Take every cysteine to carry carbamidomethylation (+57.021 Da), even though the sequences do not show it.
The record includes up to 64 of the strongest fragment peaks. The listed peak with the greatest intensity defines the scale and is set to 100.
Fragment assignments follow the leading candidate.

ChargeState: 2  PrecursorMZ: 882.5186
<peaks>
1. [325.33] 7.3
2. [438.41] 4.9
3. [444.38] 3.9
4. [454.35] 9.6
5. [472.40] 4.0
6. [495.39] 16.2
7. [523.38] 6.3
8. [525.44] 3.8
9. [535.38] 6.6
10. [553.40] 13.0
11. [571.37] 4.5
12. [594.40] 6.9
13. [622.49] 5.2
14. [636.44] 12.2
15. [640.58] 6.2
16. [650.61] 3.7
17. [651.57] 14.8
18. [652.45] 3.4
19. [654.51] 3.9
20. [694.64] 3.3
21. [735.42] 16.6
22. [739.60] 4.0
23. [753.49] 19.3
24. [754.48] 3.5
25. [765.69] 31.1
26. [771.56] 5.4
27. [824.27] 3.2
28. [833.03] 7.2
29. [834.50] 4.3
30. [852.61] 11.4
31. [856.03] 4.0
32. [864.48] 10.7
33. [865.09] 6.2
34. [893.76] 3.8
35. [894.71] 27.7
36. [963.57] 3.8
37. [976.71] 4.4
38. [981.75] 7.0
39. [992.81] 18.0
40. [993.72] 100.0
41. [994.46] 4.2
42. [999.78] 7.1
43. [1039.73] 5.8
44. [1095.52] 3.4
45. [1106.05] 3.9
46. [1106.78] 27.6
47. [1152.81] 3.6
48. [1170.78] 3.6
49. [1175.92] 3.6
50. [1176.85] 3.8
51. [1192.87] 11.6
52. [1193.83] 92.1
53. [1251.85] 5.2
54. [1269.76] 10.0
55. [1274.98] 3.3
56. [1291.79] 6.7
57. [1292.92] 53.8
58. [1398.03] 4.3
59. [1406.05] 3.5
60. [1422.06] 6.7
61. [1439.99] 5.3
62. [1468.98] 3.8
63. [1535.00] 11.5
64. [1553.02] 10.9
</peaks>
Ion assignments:
mz,ion
325.33,y3+
438.41,y4+
495.39,y5+
594.40,y6+
651.57,y7+
765.69,y8+
894.71,y9+
993.72,y10+
1106.78,y11+
1193.83,y12+
1292.92,y13+
1406.05,y14+
472.40,b5+
571.37,b6+
771.56,b8+
999.78,b10+
1170.78,b12+
1269.76,b13+
1439.99,b15+
1553.02,b16+
976.71,y10-NH3+
1175.92,y12-H2O+
1176.85,y12-NH3+
1274.98,y13-H2O+
454.35,b5-H2O+
553.40,b6-H2O+
640.58,b7-H2O+
753.49,b8-H2O+
852.61,b9-H2O+
981.75,b10-H2O+
1152.81,b12-H2O+
1251.85,b13-H2O+
1422.06,b15-H2O+
1535.00,b16-H2O+
444.38,a5+
652.45,y7+ isotope
754.48,b8-H2O+ isotope
Candidate peptides:
1. LGTSIVSIVENGVGLLGK(+8)	0.99
Mods: a heavy SILAC label on K18; Calculated mass: 1763.0284 Da; Precursor mass error: -3.3 ppm; Explained intensity: 77%; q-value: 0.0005; From protein: Phenol-soluble modulin beta 1 (NWMN_1084, A0A0H3KCA8); Protein's organism: Staphylococcus aureus; Neutral mass: 1763.023 Da; Order taken from the database: L1-S4, G17-K18

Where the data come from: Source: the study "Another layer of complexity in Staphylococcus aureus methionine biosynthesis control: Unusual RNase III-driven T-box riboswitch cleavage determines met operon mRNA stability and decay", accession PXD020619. The biological material was derived from Staphylococcus aureus subsp. aureus str. Newman. Proteins were proteolysed with trypsin. Fragments were measured at unit resolution, so match them within 0.5 m/z.